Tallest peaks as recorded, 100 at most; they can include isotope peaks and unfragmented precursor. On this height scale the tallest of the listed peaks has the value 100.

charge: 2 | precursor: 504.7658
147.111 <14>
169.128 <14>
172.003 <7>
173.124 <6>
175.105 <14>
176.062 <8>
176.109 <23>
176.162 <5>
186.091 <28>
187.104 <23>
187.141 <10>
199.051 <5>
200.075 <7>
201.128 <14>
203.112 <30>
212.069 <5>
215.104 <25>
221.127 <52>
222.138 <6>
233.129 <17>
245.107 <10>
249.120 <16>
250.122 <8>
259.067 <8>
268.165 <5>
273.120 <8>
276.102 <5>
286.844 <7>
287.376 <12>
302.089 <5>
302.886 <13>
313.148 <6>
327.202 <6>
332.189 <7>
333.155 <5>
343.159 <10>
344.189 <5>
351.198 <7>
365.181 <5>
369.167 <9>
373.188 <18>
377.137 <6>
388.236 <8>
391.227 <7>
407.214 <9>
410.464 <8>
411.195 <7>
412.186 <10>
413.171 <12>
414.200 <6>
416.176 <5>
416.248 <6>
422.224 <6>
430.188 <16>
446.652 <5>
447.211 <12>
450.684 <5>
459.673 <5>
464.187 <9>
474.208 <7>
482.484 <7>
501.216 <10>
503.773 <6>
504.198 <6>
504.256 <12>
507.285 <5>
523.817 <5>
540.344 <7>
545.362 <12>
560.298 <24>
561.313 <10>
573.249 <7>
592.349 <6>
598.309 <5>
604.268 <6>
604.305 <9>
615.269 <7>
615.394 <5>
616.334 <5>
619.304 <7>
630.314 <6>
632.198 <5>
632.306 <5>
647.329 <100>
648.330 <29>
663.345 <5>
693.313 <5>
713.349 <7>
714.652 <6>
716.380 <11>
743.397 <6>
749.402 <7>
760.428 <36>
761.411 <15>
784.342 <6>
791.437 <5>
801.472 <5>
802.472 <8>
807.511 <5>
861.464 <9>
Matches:
1) FTISIDNAK: 98%
Mods: none; Molecular formula: C45H73N11O15; Error: -11.6 ppm; Bonds covered: 7 of 8
Fragment annotation: 147.111 (y1); 215.104 (y4-H2O^2); 221.127 (a2); 249.120 (b2); 332.189 (y3); 343.159 (internal IDN); 344.189 (b3-H2O); 422.224 (y8-H2O^2); 430.188 (y4-NH3); 447.211 (y4); 560.298 (y5); 647.329 (y6); 648.330 (y6 iso1); 743.397 (y7-NH3); 861.464 (y8)

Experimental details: The digestion used trypsin.